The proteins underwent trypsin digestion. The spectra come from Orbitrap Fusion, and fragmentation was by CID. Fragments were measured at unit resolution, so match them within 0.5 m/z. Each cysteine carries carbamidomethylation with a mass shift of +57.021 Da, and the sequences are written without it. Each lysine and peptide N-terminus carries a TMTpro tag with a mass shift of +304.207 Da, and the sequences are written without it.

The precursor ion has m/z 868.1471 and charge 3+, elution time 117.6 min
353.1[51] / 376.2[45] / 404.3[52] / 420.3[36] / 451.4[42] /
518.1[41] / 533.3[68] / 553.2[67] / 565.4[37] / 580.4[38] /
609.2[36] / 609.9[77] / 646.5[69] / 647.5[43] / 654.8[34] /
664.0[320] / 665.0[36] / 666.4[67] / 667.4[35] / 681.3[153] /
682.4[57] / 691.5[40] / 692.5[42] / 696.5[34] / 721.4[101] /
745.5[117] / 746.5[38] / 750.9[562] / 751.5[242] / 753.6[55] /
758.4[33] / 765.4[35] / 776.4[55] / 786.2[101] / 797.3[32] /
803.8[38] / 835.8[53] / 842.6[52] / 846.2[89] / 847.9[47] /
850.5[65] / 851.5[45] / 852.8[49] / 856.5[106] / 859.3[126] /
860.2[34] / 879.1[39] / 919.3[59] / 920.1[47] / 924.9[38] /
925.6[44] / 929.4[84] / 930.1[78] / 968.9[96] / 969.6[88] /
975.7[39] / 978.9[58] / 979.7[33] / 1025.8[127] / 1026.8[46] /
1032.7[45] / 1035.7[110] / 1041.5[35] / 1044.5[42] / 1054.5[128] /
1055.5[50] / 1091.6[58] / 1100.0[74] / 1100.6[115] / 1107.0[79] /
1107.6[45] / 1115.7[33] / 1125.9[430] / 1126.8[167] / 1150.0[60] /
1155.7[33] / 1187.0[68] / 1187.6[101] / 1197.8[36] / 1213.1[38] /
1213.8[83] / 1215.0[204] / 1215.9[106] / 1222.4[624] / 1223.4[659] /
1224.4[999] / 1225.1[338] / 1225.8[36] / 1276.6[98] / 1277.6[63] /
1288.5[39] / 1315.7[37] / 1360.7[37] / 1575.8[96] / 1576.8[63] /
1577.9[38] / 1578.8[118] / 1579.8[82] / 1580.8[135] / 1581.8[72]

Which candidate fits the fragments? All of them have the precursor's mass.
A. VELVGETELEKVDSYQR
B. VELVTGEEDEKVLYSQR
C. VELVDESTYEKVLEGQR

Answer: B

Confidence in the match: 0.99
Peak assignments: 376.2 a_1, 404.3 b_1, 533.3 b_2, 553.2 y_4, 646.5 b_3, 664.0 y_8++, 666.4 y_5, 667.4 y_5 isotope, 721.4 y_9++, 745.5 b_4, 746.5 b_4 isotope, 765.4 y_6, 786.2 y_10++, 850.5 y_11++, 879.1 y_12++, 929.4 y_13++, 968.9 b_12++, 1025.8 b_13++, 1032.7 b_7, 1035.7 y_15++, 1197.8 y_7, 1215.0 b_16++, 1276.6 b_9, 1277.6 b_9 isotope